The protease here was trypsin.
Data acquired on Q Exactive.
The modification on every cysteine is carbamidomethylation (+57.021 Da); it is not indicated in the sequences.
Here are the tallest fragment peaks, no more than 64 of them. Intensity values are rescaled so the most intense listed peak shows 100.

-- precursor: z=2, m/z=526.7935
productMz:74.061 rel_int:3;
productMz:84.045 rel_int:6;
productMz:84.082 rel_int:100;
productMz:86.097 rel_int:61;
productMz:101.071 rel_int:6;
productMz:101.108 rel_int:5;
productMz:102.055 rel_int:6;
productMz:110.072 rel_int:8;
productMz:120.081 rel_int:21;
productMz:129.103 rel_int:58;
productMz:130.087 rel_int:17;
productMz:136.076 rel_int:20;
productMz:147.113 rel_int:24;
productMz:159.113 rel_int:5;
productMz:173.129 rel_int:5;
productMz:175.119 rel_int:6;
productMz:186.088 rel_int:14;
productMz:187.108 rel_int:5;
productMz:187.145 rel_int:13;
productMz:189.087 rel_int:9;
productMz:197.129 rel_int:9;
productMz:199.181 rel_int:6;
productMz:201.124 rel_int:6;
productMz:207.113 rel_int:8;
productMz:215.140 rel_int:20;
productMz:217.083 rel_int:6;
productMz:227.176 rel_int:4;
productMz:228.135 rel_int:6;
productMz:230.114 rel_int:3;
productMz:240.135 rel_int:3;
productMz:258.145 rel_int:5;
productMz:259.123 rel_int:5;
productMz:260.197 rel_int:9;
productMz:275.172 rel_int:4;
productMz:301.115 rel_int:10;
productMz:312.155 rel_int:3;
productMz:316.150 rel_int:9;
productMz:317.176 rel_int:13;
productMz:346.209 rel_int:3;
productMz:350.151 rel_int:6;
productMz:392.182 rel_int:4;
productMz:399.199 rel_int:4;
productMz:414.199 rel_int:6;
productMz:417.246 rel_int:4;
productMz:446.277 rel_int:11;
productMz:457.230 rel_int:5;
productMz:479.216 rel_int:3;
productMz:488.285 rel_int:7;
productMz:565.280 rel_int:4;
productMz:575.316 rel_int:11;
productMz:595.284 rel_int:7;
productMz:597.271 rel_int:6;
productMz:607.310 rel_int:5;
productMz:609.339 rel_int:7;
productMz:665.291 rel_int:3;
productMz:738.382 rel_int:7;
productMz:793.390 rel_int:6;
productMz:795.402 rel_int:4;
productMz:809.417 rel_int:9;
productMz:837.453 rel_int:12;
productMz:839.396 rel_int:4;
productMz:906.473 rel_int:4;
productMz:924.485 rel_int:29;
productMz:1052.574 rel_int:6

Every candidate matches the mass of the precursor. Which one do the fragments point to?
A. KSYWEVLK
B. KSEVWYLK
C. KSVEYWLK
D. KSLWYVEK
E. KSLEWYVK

Option C.

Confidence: very strong, 99%
Peak identities:
- 84.082: immonium K-NH3
- 86.097: immonium L/I
- 129.103: y1-H2O
- 924.485: y7
- 147.113: y1
- 136.076: immonium Y
- 130.087: y1-NH3
- 837.453: y6
- 446.277: y3
- 260.197: y2
- 316.150: int SVE
- 738.382: y5
- 609.339: y4
- 793.390: b6
- 102.055: immonium E
- 1052.574: prec
- 84.045: immonium E-H2O
- 607.310: b5
- 101.108: a1
- 392.182: int VEY
- 906.473: b7
- 479.216: int SVEY